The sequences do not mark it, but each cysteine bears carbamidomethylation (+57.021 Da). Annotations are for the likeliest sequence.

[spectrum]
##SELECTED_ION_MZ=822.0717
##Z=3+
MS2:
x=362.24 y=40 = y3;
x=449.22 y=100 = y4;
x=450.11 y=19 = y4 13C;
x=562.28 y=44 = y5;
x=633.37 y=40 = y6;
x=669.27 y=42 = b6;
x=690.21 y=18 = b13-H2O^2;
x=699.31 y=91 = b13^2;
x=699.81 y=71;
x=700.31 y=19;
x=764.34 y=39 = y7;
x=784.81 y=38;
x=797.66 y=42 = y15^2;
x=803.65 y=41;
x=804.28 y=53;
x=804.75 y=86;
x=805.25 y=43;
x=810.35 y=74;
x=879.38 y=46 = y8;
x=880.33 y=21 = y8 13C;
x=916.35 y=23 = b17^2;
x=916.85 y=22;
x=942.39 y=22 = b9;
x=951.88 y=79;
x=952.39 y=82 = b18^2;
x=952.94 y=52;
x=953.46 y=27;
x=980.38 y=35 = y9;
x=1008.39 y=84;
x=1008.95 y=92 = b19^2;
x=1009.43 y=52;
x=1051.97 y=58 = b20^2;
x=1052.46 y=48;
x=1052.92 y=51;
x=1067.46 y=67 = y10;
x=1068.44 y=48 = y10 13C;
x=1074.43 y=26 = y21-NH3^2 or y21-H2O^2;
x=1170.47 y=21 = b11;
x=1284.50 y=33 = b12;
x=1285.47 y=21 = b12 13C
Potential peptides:
1) WIAQGLSDADLNLSTDMAISNTK (prob. 99%)
Modified residues: none
Elemental formula: C105H170N28O38S
Calculated monoisotopic mass: 2463.1952 Da
Precursor mass error: -0.8 ppm
Explained intensity: 56%
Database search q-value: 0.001
Source protein: General transcription and DNA repair factor IIH helicase subunit XPD/RAD3 (RAD3, P06839)
Location: 696-718
Measured neutral mass: 2463.193 Da
Residues the ladder does not order: W1-L6, S7-D8, D10-L11, N21-K23

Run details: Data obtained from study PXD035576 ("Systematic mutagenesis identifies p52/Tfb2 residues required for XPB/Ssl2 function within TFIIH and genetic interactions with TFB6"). The sample is from Saccharomyces cerevisiae. Experimental condition: material: Rad3-protein A immunoprecipitate (TFIIH) from whole-cell extract; medium: CSM minus leucine; extract: IgG pull-down, TEV elution, trypsin digest. Proteolysis: trypsin. Instrument: Orbitrap Eclipse. Fragment tolerance: 0.5 m/z.